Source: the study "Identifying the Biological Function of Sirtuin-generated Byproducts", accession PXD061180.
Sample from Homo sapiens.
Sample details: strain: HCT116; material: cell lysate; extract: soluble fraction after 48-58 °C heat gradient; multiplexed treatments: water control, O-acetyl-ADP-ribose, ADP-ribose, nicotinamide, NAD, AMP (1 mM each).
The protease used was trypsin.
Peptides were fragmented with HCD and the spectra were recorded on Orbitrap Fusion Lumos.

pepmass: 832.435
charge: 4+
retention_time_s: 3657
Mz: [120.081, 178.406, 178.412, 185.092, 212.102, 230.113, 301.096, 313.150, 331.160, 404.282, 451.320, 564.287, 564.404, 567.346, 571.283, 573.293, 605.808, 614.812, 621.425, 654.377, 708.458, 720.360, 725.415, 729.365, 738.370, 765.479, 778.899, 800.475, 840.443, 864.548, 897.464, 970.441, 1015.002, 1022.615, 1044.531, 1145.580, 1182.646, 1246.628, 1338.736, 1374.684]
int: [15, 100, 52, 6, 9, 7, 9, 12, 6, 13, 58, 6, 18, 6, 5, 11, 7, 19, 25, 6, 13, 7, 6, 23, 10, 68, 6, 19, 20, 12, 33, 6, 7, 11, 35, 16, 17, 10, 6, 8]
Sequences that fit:
* [+304.2071]-VYSAN[+0.9840]GFTTQTVGASAQGVC[+57.0215]GTVGSGIK[+304.2071] (99%)
Modified residues: a TMTpro tag on the N-terminus, deamidation on N5, carbamidomethylation on C20 and a TMTpro tag on K28; Chemical formula: C131[13C]14H234N34[15N]4O48S; Theoretical neutral mass: 3325.7110 Da; Share of listed intensity explained: 59%; Bonds covered: 19 of 27; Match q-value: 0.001; Source protein: Desmocollin-2 (DSC2, Q02487); Location: 750-777; Order not fixed by the main ion series: T11-Q17, G18-V19, G21-T22
What each peak is:
m/z 120.081: imm(F)
m/z 212.102: internal TQ-H2O
m/z 230.113: internal TQ
m/z 313.150: internal TTQ-H2O
m/z 331.160: internal TTQ
m/z 404.282: b1
m/z 451.320: y1
m/z 564.404: y2
m/z 567.346: b2
m/z 621.425: y3
m/z 654.377: b3
m/z 708.458: y4
m/z 725.415: b4
m/z 765.479: y5
m/z 840.443: b5
m/z 864.548: y6
m/z 897.464: b6
m/z 1022.615: y8
m/z 1044.531: b7
m/z 1145.580: b8
m/z 1182.646: y9
m/z 1246.628: b9
m/z 1338.736: y11
m/z 1374.684: b10